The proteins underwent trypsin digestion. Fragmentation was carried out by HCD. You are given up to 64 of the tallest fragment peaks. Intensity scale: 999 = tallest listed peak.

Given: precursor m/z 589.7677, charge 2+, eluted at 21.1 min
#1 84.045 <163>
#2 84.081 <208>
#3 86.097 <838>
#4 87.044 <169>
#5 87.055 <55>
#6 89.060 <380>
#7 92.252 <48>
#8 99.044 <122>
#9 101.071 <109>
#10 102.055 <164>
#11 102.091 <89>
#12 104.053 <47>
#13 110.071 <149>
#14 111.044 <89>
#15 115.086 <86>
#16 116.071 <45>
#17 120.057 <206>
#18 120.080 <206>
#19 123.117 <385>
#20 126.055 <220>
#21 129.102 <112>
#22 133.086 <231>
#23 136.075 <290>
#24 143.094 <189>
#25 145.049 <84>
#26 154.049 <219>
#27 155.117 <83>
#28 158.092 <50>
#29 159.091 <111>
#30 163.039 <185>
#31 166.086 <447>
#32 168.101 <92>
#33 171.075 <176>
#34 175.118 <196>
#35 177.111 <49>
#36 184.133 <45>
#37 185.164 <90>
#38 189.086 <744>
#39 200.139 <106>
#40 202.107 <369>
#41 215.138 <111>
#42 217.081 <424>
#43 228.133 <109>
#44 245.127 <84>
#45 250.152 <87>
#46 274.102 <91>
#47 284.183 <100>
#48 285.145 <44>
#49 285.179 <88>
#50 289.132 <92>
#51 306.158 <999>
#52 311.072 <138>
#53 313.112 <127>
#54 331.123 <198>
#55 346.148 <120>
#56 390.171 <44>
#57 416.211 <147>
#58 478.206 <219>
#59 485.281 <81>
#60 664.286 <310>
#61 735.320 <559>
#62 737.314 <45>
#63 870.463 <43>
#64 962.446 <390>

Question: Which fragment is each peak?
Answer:
ion	m/z
y1 +R	175.118
y2 +M	306.158
y4 +GD	478.206
y5 +W	664.286
y6 +A	735.320
y9 +GGI	962.446
b2 +SE	217.081
b3 +G	274.102
b4 +G	331.123
y1-NH3	158.092
y2-NH3	289.132
b4-H2O	313.112
a2	189.086
int. GGI	228.133
immonium E-H2O	84.045
immonium L/I	86.097
immonium E	102.055
immonium M	104.053
immonium W	159.091

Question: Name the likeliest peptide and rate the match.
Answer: SEGGIAWGDMR, probability 99%

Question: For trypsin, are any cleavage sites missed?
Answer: None.